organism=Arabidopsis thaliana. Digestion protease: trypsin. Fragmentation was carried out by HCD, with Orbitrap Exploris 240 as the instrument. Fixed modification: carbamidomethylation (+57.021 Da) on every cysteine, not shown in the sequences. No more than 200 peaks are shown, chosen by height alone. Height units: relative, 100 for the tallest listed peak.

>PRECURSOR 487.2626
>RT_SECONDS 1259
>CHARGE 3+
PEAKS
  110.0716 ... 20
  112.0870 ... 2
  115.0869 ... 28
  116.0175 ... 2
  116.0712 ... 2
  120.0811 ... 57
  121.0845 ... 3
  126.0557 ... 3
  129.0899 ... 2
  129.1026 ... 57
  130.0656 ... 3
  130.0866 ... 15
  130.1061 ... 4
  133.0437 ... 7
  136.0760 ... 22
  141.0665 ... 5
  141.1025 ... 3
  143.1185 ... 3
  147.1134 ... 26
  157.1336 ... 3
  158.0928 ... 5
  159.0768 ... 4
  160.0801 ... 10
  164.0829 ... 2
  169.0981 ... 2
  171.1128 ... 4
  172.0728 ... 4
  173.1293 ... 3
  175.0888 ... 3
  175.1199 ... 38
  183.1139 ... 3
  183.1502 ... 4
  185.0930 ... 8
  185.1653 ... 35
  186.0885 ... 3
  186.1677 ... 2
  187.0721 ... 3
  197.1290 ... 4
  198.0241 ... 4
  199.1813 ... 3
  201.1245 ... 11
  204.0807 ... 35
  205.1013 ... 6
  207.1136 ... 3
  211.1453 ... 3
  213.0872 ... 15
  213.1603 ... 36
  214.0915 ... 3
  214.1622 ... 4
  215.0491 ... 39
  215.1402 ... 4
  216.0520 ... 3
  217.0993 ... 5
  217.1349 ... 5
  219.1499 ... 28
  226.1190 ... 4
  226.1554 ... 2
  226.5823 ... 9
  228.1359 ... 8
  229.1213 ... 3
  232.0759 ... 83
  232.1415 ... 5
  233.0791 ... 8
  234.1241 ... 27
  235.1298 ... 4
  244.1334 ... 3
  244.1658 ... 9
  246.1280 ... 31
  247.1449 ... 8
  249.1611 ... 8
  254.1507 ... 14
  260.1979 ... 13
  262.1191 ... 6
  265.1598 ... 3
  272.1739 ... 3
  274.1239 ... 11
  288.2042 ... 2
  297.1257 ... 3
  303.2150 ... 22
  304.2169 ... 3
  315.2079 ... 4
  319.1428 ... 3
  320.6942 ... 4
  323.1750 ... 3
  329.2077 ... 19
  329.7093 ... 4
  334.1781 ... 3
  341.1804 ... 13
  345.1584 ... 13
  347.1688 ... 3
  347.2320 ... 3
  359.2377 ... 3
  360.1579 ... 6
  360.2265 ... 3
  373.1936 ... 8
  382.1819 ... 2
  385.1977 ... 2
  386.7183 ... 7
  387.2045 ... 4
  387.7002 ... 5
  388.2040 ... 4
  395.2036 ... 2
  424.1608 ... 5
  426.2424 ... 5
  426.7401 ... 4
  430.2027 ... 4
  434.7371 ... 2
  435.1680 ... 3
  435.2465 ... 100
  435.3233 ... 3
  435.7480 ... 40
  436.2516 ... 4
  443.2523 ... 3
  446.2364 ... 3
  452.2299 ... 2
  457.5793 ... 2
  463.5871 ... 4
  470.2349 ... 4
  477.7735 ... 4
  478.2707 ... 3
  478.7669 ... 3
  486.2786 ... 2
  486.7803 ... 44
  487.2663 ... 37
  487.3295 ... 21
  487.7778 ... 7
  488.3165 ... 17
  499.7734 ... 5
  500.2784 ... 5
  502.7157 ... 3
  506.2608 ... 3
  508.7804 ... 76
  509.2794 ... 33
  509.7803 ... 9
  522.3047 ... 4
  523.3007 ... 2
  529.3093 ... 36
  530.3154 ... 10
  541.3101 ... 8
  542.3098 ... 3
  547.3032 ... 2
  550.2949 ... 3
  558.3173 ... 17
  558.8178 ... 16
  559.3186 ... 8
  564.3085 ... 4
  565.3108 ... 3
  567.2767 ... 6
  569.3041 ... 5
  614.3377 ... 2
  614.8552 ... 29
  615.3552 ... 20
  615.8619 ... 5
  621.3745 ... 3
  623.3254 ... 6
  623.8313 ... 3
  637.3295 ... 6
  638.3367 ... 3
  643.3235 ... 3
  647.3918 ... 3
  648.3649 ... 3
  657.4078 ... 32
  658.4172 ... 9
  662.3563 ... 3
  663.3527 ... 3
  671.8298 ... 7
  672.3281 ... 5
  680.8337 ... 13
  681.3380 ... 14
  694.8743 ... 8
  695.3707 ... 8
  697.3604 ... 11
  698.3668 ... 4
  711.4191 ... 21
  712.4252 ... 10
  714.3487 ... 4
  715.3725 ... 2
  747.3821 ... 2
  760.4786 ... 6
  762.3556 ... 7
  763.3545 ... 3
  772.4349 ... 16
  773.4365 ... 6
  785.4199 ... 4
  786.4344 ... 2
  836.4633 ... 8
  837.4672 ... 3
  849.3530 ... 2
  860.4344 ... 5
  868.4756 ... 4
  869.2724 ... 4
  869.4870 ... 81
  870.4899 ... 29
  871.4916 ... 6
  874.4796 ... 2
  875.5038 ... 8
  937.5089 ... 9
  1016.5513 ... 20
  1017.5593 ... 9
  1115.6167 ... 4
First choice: ACIVFPDKPEKR (high)
Formula: C65H106N18O18S
Calculated monoisotopic mass: 1458.7653 Da
Bond coverage: 10 of 11
Neutral mass: 1458.766 Da
Fragment annotation: y1 at 175.1199; y2 at 303.2150; y4 at 529.3093; y4(2+) at 265.1598; y5 at 657.4078; y5(2+) at 329.2077; y6 at 772.4349; y6(2+) at 386.7183; y7 at 869.4870; y7(2+) at 435.2465; y8 at 1016.5513; y8(2+) at 508.7804; y9 at 1115.6167; y9(2+) at 558.3173; y10(2+) at 614.8552; y11(2+) at 694.8743; y11(3+) at 463.5871; b2 at 232.0759; b3 at 345.1584; y1-17 at 158.0928; y5-17(2+) at 320.6942; y7-18(2+) at 426.2424; y8-18(2+) at 499.7734; b9-17(2+) at 506.2608; a2 at 204.0807; precursor(3+) at 487.2663; internal PD-28 at 185.0930; internal IV-28 at 185.1653; internal PD at 213.0872; internal IV at 213.1603; internal VF-28 at 219.1499; internal KP at 226.1554; internal CI-28 at 246.1280; internal VF at 247.1449; internal CI at 274.1239; internal PDK at 341.1804; internal FPD at 360.1579; internal IVF at 360.2265; internal CIV at 373.1936; internal PDKPE at 567.2767; internal PDKPEK at 695.3707; imm R-17 at 112.0870; imm F at 120.0811; imm C(cam) at 133.0437; imm F isotope at 121.0845; internal IV-28 isotope at 186.1677; internal PD isotope at 214.0915; internal IV isotope at 214.1622; b2 isotope at 233.0791; y2 isotope at 304.2169; y5(2+) isotope at 329.7093; y7-18(2+) isotope at 426.7401; y7(2+) isotope at 435.7480; y7(2+) 2nd isotope at 436.2516; y8-18(2+) isotope at 500.2784; y8(2+) isotope at 509.2794; y8(2+) 2nd isotope at 509.7803; y4 isotope at 530.3154; y9(2+) isotope at 558.8178; y9(2+) 2nd isotope at 559.3186; y10(2+) isotope at 615.3552; y10(2+) 2nd isotope at 615.8619; y5 isotope at 658.4172; y6 isotope at 773.4365; y7 isotope at 870.4899; y7 2nd isotope at 871.4916; y8 isotope at 1017.5593